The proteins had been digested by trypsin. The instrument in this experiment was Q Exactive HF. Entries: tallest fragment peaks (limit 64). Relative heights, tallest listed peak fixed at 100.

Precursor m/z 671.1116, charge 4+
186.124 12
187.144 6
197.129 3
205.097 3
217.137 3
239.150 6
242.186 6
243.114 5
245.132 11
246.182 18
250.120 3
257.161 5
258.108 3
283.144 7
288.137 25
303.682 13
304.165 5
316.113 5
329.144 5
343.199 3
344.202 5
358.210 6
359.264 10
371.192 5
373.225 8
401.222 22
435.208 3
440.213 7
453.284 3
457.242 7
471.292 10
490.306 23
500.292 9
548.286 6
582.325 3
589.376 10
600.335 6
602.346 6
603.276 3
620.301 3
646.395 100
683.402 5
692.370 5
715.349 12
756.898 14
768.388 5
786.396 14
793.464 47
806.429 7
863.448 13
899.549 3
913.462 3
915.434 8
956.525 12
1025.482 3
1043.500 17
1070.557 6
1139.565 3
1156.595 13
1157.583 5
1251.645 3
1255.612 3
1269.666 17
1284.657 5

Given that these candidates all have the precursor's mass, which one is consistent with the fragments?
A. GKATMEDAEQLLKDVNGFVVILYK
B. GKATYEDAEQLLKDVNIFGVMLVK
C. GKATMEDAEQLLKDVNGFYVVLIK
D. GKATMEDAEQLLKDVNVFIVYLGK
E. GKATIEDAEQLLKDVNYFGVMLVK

E - GKATIEDAEQLLKDVNYFGVMLVK.

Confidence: secure, 99%
Labelled peaks: y2 = 246.182, y3 = 359.264, y4 = 490.306, y5 = 589.376, y6 = 646.395, y7 = 793.464, y8 = 956.525, y9 = 1070.557, y11 = 1284.657, b2 = 186.124, b3 = 257.161, b4 = 358.210, b5 = 471.292, b6 = 600.335, b8 = 786.396, b9 = 915.434, b10 = 1043.500, b11 = 1156.595, b12 = 1269.666, b14++ = 756.898, b15++ = 806.429, b16++ = 863.448, b3-H2O = 239.150, b5-H2O = 453.284, b6-H2O = 582.325, b8-H2O = 768.388, b10-H2O = 1025.482, b11-NH3 = 1139.565, b12-H2O = 1251.645, int(FG) = 205.097, int(ML-CO) = 217.137, int(LK) = 242.186, int(ML) = 245.132, int(EQ) = 258.108, int(GVM) = 288.137, int(FGV) = 304.165, int(EDA) = 316.113, int(AEQ) = 329.144, int(KDV) = 343.199, int(VML) = 344.202, int(EQL) = 371.192, int(GVML) = 401.222, int(FGVM) = 435.208, int(KDVN) = 457.242